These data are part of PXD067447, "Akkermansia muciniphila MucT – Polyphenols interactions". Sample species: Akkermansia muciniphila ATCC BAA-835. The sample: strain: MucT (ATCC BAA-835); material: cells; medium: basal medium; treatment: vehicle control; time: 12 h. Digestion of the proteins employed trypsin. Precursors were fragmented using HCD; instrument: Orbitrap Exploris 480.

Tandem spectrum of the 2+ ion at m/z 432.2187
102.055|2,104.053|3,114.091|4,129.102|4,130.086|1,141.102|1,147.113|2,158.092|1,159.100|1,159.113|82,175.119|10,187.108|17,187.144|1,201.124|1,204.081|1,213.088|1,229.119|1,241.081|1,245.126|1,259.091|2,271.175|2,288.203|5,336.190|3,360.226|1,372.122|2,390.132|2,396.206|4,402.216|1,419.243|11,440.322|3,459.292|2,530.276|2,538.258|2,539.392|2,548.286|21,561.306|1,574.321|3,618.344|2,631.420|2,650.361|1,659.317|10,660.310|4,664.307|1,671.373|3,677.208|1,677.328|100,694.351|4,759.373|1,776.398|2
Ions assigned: 677.328 -> y5 | 159.113 -> a2 | 548.286 -> y4 | 187.108 -> b2 | 419.243 -> y3 | 659.317 -> y5-18 | 175.119 -> y1 | 288.203 -> y2 | 104.053 -> Imm-M | 271.175 -> y2-17 | 259.091 -> internal-EE | 102.055 -> Imm-E | 530.276 -> y4-18 | 372.122 -> internal-EEM-18 | 390.132 -> internal-EEM | 776.398 -> y6 | 201.124 -> internal-VE-28 | 158.092 -> y1-17 | 241.081 -> internal-EE-18 | 402.216 -> y3-17 | 229.119 -> internal-VE | 759.373 -> y6-17
Shortlist:
1. SVEEMLR [99%]
PTMs: none | Chemical formula: C35H62N10O13S | Calculated monoisotopic mass: 862.4219 Da | Matched intensity: 83% | Bonds covered: 6 of 6 | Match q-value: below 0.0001 | Protein's organism: Akkermansia muciniphila
Another precursor seems to contribute: KLVVVSPDVGGVK (3+, m/z 432.93): 147.113 -> y1 | 360.226 -> y4 | 440.322 -> b4 | 459.292 -> y5 | 539.392 -> b5 | 574.321 -> y6 | 671.373 -> y7